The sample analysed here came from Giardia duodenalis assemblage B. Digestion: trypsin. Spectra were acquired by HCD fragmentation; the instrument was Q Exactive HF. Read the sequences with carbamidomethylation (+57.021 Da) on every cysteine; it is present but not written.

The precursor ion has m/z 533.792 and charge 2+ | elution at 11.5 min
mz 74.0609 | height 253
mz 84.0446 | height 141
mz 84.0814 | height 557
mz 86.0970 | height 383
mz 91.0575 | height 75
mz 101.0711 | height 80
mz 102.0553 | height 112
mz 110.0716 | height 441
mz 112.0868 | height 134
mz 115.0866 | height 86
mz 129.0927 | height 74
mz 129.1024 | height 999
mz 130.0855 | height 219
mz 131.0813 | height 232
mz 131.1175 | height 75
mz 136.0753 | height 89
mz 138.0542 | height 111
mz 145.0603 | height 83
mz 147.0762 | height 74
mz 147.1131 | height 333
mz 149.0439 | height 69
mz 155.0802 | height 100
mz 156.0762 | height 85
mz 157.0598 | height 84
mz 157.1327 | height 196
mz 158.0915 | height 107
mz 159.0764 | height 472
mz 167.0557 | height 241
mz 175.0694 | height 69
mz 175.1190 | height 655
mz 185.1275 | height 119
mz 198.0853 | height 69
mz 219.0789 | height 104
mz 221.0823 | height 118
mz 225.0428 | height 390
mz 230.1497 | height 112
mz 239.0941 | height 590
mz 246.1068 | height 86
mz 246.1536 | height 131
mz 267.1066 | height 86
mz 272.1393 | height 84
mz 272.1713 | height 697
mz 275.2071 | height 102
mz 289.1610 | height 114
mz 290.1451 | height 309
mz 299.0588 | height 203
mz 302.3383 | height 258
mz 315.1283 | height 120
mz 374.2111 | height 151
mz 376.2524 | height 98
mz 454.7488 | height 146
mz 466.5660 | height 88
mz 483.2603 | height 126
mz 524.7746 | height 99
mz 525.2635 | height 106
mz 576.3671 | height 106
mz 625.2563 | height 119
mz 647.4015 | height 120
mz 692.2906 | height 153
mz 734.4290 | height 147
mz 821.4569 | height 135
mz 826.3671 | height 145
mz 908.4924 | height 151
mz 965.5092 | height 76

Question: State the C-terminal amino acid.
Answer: The residue is lysine (K).

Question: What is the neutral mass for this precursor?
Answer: 1065.569 Da, i.e. (m/z − 1.00728) × 2.

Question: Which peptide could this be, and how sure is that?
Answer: TGSSSASITKK
Assignment confidence: 99%

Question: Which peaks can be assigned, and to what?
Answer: 74.0609: a(1), 86.0970: imm L/I, 129.1024: y(1)-H2O, 130.0855: y(1)-NH3, 131.0813: a(2), 147.1131: y(1), 159.0764: b(2), 246.1068: b(3), 275.2071: y(2), 315.1283: b(4)-H2O, 376.2524: y(3), 454.7488: y(9) 2+, 483.2603: y(10) 2+, 524.7746: parent-H2O 2+, 525.2635: parent-NH3 2+, 576.3671: y(5), 647.4015: y(6), 734.4290: y(7), 821.4569: y(8), 908.4924: y(9), 965.5092: y(10)

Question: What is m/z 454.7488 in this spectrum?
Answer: Peak at m/z 454.7488, assigned y(9) 2+: the last 9 residues (SSSASITKK), charge 2+.

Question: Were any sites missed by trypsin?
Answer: 1, after K10.